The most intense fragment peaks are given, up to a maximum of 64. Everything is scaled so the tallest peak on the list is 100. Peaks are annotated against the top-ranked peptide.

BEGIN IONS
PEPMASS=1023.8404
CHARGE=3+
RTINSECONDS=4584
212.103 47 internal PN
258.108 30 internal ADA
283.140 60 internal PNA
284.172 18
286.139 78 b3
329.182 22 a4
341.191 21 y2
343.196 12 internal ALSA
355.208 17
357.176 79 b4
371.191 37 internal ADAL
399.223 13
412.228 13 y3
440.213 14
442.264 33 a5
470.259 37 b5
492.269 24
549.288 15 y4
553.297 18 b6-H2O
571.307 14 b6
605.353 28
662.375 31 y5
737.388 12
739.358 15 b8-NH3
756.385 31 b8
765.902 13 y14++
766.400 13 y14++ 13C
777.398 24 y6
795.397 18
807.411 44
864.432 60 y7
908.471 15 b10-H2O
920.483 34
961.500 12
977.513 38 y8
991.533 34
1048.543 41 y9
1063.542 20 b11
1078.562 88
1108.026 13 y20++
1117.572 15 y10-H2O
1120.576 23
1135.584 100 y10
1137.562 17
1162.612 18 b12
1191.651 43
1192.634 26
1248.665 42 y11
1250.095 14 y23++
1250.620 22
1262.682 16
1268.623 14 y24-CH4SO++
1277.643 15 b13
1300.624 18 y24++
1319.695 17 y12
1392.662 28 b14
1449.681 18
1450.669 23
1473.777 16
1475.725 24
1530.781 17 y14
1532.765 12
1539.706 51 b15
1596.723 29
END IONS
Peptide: VADALTNAVAHVDDM[Oxidation]PNALSALSDLHAH[Carbamidomethyl]K
Reliability: 40%
Could also be: VADALTNAVAHVDDM[Oxidation]PNALSALSDLH[Carbamidomethyl]AHK - 25%; VADALTNAVAHVDDM[Oxidation]PNALSALSD[Carbamidomethyl]LHAHK - 5%

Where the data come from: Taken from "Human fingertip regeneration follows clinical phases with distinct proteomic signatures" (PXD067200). Sample origin: Homo sapiens. The sample: material: wound fluid; clinical group: fingertip amputation wound; treatment: silicone finger cap. Enzyme: trypsin. Source instrument: Q Exactive HF.